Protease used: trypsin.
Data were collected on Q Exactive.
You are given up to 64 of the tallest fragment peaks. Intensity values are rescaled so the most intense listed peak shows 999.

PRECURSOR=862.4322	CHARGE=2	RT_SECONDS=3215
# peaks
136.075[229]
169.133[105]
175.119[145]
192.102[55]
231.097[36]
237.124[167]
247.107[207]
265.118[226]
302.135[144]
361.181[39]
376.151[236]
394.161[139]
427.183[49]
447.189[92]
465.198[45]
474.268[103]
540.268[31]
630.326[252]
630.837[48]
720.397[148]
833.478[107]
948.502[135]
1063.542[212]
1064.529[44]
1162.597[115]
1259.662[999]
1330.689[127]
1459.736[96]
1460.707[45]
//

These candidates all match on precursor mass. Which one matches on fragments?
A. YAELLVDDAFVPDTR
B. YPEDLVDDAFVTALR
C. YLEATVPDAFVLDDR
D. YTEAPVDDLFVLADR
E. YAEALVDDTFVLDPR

D, sequence YTEAPVDDLFVLADR.

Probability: 99%
Fragment assignments:
y(11): 1259.66
y(11)(2+): 630.33
b(3)-H2O: 376.15
immonium Y: 136.08
b(2): 265.12
y(9): 1063.54
b(2)-H2O: 247.11
a(2): 237.12
y(6): 720.40
y(1): 175.12
int(TEA): 302.14
b(3): 394.16
y(8): 948.50
y(12): 1330.69
y(10): 1162.60
y(7): 833.48
y(4): 474.27
y(13): 1459.74
b(4)-H2O: 447.19
int(PVDD): 427.18
b(4): 465.20
y(3): 361.18
int(TE): 231.10
int(PVDDL): 540.27